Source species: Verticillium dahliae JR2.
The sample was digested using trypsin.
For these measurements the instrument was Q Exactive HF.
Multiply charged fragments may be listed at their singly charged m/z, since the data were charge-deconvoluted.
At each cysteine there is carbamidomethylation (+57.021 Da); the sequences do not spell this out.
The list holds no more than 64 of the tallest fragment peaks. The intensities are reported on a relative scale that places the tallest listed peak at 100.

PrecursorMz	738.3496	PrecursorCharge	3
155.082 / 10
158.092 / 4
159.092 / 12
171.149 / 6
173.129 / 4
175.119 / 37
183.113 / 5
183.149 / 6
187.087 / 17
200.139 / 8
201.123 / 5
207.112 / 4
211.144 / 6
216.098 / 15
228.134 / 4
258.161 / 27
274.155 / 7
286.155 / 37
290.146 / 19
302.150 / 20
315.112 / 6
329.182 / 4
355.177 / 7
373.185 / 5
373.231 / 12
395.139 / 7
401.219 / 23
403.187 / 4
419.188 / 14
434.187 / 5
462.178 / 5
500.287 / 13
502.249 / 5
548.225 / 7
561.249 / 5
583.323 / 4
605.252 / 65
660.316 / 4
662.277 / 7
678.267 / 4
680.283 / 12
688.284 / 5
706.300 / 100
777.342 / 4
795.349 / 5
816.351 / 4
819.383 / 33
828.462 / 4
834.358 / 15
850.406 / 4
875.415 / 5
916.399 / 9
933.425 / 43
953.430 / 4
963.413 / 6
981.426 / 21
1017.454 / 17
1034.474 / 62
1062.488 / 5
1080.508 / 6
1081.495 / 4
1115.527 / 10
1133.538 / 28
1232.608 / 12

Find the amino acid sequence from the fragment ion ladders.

Converting the precursor at m/z 738.3496 (3+) to neutral mass gives 2212.027 Da.

The y ladder begins at 19.018 (water plus a proton) and is read from the C-terminus:
y1 175.119: +156.101 = R
y2 290.146: +115.027 = D
y3 419.188: +129.042 = E
y4 548.225: +129.037 = E
y5 605.252: +57.027 = G
y6 706.300: +101.048 = T
y7 819.383: +113.083 = L/I
y8 933.425: +114.042 = N
y9 1034.474: +101.049 = T
y10 1133.538: +99.064 = V
y11 1232.608: +99.070 = V
Step from the final y ion to the whole peptide (MH+): 980.43 = a stretch of undetermined residues

Here is the b series, read from the N-terminus and starting from a proton (1.007):
b2 286.155: +285.148 = a gap consistent with E + R, or V + W
b3 373.185: +87.030 = S
b5 680.283: +307.098 = a gap consistent with C(+57.02) + F
b6 777.342: +97.059 = P
b7 834.358: +57.016 = G
b8 981.426: +147.068 = F

The steps fix <285.148>S<307.098>PGFVVTNLTGEEDR, where a mass stands for residues that they leave open. I and L are not distinguished.

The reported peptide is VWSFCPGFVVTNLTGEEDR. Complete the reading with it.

VW accounts for the 285.148 gap (calc. 285.148).
FC(cam) accounts for the 307.098 gap (calc. 307.099).
Peptide mass: 2212.026 Da (calculated).

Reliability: 0.99
Peak labels: {"internal PG": 155.082, "y1-NH3": 158.092, "Imm-W": 159.092, "internal VT-CO": 173.129, "y1": 175.119, "internal VT-H2O": 183.113, "internal NL-CO": 200.139, "internal VT": 201.123, "internal TN": 216.098, "internal NL": 228.134, "a2": 258.161, "b2": 286.155, "y2": 290.146, "internal PGF": 302.150, "internal CPG": 315.112, "internal TNL": 329.182, "b3-H2O": 355.177, "b3": 373.185, "internal SFC": 395.139, "internal PGFV": 401.219, "y3": 419.188, "internal FCPG": 462.178, "internal PGFVV": 500.287, "b4-H2O": 502.249, "y4": 548.225, "y5": 605.252, "b5-H2O": 662.277, "b5": 680.283, "y6-H2O": 688.284, "y6": 706.300, "b6": 777.342, "b7-H2O": 816.351, "y7": 819.383, "b7": 834.358, "y8-NH3": 916.399, "y8": 933.425, "a8": 953.430, "b8-H2O": 963.413, "b8": 981.426, "y9-NH3": 1017.454, "y9": 1034.474, "b9-H2O": 1062.488, "y10-H2O": 1115.527, "y10": 1133.538, "y11": 1232.608}